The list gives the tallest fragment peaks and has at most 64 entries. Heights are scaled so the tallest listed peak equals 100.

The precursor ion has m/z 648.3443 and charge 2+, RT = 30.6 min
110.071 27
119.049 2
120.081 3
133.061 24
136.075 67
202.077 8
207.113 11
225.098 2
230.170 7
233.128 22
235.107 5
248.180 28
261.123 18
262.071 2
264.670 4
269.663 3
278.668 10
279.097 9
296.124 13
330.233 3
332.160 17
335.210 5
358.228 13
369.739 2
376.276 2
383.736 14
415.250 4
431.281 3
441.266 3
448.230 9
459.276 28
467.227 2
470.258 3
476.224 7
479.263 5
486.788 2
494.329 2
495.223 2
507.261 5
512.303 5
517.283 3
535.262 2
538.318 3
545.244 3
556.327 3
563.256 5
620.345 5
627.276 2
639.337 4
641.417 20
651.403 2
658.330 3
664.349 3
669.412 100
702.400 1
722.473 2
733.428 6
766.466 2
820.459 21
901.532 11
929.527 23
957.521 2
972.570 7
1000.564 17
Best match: (tmt)-QTPLPYAYN (prob. 99%)
Molecular formula: C58[13C]4H91N12[15N]O17 | Theoretical neutral mass: 1294.6760 Da | Matched intensity: 67% | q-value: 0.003 | Neutral mass: 1294.674 Da | Specificity: one end was not made by the enzyme
Fragment ions: y1 133.061 | immonium Y 136.075 | internal YA-CO 207.113 | intact tag 230.170 | internal PY-CO 233.128 | internal YA 235.107 | internal PY 261.123 | y2-NH3 279.097 | y2 296.124 | a1 330.233 | internal PYA 332.160 | b1 358.228 | a2 431.281 | b2-H2O 441.266 | b2 459.276 | internal PYAY 495.223 | b3-H2O 538.318 | b3 556.327 | y5 627.276 | p-H2O 2+ 639.337 | a4 641.417 | b4-H2O 651.403 | b4 669.412 | b5 766.466 | a6 901.532 | b6 929.527 | a7 972.570 | b7 1000.564

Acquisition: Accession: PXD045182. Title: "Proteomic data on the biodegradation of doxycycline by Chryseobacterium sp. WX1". The sample derives from Chryseobacterium sp. P567. Sample details: strain: WX1; material: cells; time: 24 h; medium: doxycycline degradation medium. Protease used: trypsin. Note that the data were acquired on Orbitrap Exploris 480 with HCD fragmentation.